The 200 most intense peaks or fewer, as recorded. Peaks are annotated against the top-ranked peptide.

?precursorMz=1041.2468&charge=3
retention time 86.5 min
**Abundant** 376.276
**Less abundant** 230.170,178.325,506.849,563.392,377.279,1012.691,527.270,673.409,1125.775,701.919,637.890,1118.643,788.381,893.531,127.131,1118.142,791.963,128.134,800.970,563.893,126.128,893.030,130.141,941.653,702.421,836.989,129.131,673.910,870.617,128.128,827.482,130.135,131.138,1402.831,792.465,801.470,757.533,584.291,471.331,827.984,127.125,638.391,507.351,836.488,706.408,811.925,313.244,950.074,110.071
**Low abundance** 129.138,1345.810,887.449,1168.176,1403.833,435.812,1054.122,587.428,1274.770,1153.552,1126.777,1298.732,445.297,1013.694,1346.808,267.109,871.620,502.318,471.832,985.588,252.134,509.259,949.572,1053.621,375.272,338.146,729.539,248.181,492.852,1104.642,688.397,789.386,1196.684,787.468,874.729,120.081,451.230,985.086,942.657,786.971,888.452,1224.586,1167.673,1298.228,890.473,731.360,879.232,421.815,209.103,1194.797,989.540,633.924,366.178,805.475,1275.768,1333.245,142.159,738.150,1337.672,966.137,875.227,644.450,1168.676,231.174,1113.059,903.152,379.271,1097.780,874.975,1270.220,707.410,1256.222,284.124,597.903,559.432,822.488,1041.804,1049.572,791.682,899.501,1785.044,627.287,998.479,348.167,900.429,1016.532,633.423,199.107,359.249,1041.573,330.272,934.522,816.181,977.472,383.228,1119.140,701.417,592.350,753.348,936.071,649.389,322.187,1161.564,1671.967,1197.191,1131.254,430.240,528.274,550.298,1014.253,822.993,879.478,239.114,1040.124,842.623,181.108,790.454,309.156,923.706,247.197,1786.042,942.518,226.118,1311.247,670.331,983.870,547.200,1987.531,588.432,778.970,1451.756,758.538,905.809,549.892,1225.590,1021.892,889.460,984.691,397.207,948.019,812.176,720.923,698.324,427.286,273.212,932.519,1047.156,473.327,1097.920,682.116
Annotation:
| m/z | ion |
|---|---|
| 376.276 | y1 +K[+229.1629] |
| 527.270 | y2 +C[+47.9847] |
| 584.291 | y3 +G |
| 731.360 | y4 +F |
| 788.381 | y5 +G |
| 887.449 | y6 +V |
| 1153.552 | y8 +HE |
| 1224.586 | y9 +A |
| 1337.672 | y10 +L |
| 811.925 | y13++ +TAL |
| 587.428 | b1 +[+229.1629]-K[+229.1629] |
| 644.450 | b2 +G |
| 757.533 | b3 +L |
| 379.271 | b3++ |
| 870.617 | b4 +I |
| 435.812 | b4++ |
| 941.653 | b5 +A |
| 471.331 | b5++ |
| 1012.691 | b6 +A |
| 506.849 | b6++ |
| 1125.775 | b7 +I |
| 563.392 | b7++ |
| 1274.770 | b8 +C[+45.9877] |
| 637.890 | b8++ |
| 1345.810 | b9 +A |
| 673.409 | b9++ |
| 1402.831 | b10 +G |
| 701.919 | b10++ |
| 800.970 | b12++ +PT |
| 1671.967 | b13 +A |
| 836.488 | b13++ |
| 1785.044 | b14 +L |
| 893.030 | b14++ |
| 949.572 | b15++ +L |
| 985.086 | b16++ +A |
| 1053.621 | b17++ +H |
| 1118.142 | b18++ +E |
| 1167.673 | b19++ +V |
| 1298.228 | b22++ +GFG |
| 359.249 | y1-NH3 |
| 509.259 | y2-H2O |
| 998.479 | y7-H2O |
| 791.963 | b12-H2O++ |
| 827.482 | b13-H2O++ |
| 559.432 | a1 |
| 729.539 | a3 |
| 842.623 | a4 |
| 984.691 | a6 |
| 1097.780 | a7 |
| 181.108 | int. AH-CO |
| 199.107 | int. PT |
| 209.103 | int. AH |
| 226.118 | int. AGP |
| 239.114 | int. HE-CO |
| 267.109 | int. HE |
| 322.187 | int. LAH |
| 338.146 | int. AHE |
| 348.167 | int. HEV-H2O |
| 366.178 | int. HEV |
| 383.228 | int. PTAL |
| 451.230 | int. LAHE |
| 110.071 | imm H |
| 120.081 | imm F |
| 230.170 | cleaved tag |
| 126.128 | reporter ion |
| 127.125 | reporter ion |
| 127.131 | reporter ion |
| 128.128 | reporter ion |
| 128.134 | reporter ion |
| 129.131 | reporter ion |
| 129.138 | reporter ion |
| 130.135 | reporter ion |
| 130.141 | reporter ion |
| 131.138 | reporter ion |
| 231.174 | cleaved tag isotope |
| 377.279 | y1 isotope |
| 471.832 | b5++ isotope |
| 507.351 | b6++ isotope |
| 528.274 | y2 isotope |
| 563.893 | b7++ isotope |
| 588.432 | b1 isotope |
| 638.391 | b8++ isotope |
| 673.910 | b9++ isotope |
| 702.421 | b10++ isotope |
| 758.538 | b3 isotope |
| 789.386 | y5 isotope |
| 792.465 | b12-H2O++ isotope |
| 801.470 | b12++ isotope |
| 827.984 | b13-H2O++ isotope |
| 836.989 | b13++ isotope |
| 871.620 | b4 isotope |
| 888.452 | y6 isotope |
| 889.460 | y6 2nd isotope |
| 893.531 | b14++ isotope |
| 942.657 | b5 isotope |
| 950.074 | b15++ isotope |
| 985.588 | b16++ isotope |
| 1013.694 | b6 isotope |
| 1054.122 | b17++ isotope |
| 1118.643 | b18++ isotope |
| 1119.140 | b18++ 2nd isotope |
| 1126.777 | b7 isotope |
| 1168.176 | b19++ isotope |
| 1168.676 | b19++ 2nd isotope |
| 1225.590 | y9 isotope |
| 1275.768 | b8 isotope |
| 1298.732 | b22++ isotope |
| 1346.808 | b9 isotope |
| 1403.833 | b10 isotope |
| 1786.042 | b14 isotope |
Likeliest peptide: [+229.1629]-K[+229.1629]GLIAAIC[+45.9877]AGPTALLAHEVGFGC[+47.9847]K[+229.1629] - good
PTMs: a TMT 6/10/11-plex tag on the N-terminus, a TMT 6/10/11-plex tag on K1, methylthio (MMTS) blocking on C8, trioxidation on C23 and a TMT 6/10/11-plex tag on K24 | Molecular formula: C130[13C]12H236N31[15N]3O37S3 | Precursor error: +2.5 ppm | Backbone bonds with an ion: 23 of 23 | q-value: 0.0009 | Protein's organism: Mus musculus | Neutral mass: 3120.719 Da | Order not shown by the fragments: none

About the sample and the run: Derived from Mus musculus. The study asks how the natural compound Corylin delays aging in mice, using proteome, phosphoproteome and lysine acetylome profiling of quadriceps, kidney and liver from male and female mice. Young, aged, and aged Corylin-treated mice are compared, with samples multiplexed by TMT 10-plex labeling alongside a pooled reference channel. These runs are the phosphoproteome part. The sample: strain: C57BL/6J; material: quadriceps muscle; extract: TiO2 phosphopeptide enrichment (acetyl-lysine flow-through); sex: male; mixed groups: young, aged, aged + Corylin, pooled reference. The enzyme used for digestion was trypsin. Instrument = Orbitrap Fusion Lumos.